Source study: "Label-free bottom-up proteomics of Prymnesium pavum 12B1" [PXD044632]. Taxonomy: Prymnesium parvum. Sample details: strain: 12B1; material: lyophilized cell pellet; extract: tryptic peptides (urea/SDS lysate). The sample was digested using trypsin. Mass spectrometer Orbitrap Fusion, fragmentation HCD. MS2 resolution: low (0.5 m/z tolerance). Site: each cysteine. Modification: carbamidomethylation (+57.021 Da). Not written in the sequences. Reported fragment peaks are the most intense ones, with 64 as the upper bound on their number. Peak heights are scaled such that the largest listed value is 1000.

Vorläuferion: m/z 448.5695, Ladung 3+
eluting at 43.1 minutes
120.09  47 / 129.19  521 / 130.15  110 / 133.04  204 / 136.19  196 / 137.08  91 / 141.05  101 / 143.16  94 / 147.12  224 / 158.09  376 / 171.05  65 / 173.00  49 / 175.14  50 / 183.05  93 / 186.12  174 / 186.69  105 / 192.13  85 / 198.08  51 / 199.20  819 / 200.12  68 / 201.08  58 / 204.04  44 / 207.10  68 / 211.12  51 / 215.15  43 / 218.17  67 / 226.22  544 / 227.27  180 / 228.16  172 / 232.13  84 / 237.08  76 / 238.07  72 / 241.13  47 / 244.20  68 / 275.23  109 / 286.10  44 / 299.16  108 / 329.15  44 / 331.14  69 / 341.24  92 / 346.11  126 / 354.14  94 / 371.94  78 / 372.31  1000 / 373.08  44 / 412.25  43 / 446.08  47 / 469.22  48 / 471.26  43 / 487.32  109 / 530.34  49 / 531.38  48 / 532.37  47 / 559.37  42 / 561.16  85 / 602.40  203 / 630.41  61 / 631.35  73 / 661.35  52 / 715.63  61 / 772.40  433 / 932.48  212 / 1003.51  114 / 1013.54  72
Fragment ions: 129.19 is y1-H2O, 147.12 is y1, 186.69 is y3(2+), 199.20 is a2, 244.20 is y4(2+), 275.23 is y2, 341.24 is b3, 371.94 is b7(2+), 372.31 is y3, 412.25 is b4, 469.22 is y4-H2O, 487.32 is y4, 559.37 is y10(2+), 602.40 is y5, 772.40 is y7, 932.48 is y8, 1003.51 is y9
ID: LLNACGLDDPKK - very strong
Modifications: only the fixed ones | Calculated mass: 1342.6915 Da | Precursor error: -3.6 ppm | Matched intensity: 48% | From protein: Uncharacterized protein (AB1Y20_011260, A0AB34IPK7) | Location: 73-84 | Organism: Prymnesium parvum